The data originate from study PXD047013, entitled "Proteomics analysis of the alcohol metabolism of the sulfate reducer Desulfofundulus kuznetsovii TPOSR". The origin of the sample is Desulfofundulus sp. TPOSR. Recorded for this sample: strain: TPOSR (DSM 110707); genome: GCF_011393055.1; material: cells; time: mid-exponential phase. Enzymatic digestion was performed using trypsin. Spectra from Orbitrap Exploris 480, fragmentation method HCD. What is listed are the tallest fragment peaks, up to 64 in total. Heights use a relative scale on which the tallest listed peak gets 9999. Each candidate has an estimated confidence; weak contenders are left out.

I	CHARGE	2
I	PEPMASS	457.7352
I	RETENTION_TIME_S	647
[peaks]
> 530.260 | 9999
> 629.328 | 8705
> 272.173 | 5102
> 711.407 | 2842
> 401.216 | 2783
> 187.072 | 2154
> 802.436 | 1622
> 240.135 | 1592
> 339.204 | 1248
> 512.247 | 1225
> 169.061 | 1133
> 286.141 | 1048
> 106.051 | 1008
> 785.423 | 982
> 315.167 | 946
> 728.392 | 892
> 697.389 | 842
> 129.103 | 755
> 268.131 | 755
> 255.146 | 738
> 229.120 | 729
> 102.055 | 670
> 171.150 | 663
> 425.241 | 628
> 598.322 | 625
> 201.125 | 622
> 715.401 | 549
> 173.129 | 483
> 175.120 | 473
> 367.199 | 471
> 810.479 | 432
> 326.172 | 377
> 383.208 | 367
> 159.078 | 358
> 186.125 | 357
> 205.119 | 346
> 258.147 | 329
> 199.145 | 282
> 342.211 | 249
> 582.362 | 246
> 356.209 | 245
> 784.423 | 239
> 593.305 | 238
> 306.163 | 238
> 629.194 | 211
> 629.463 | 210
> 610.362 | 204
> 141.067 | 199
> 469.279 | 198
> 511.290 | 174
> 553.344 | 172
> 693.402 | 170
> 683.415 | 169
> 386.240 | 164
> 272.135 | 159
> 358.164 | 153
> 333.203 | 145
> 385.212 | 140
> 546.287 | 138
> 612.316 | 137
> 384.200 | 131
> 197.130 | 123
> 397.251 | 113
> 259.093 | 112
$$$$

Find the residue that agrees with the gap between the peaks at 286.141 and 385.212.
Gap: 99.071 | Match: valine (V) | Residue mass: 99.068

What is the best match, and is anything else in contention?
EGVVEEPR [secure]

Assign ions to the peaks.
y1 +R	175.120
y2 +P	272.173
y3 +E	401.216
y4 +E	530.260
y5 +V	629.328
y5++	315.167
y6 +V	728.392
y7 +G	785.423
b2 +EG	187.072
b3 +V	286.141
b4 +V	385.212
y2-NH3	255.146
y3-H2O	383.208
y4-H2O	512.247
y5-H2O++	306.163
b2-H2O	169.061
b3-H2O	268.131
b4-H2O	367.199
a1	102.055
a2	159.078
a3	258.147
int(VV-CO)	171.150
int(VV)	199.145
int(VE-CO)	201.125
int(VE)	229.120
int(EE)	259.093
int(VEE)	358.164

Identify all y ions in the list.
y1, y2, y3, y4, y5, y6 and y7.

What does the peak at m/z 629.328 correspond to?
The peak at m/z 629.328 comes from y5, that is, the last 5 residues (VEEPR), charge 1+.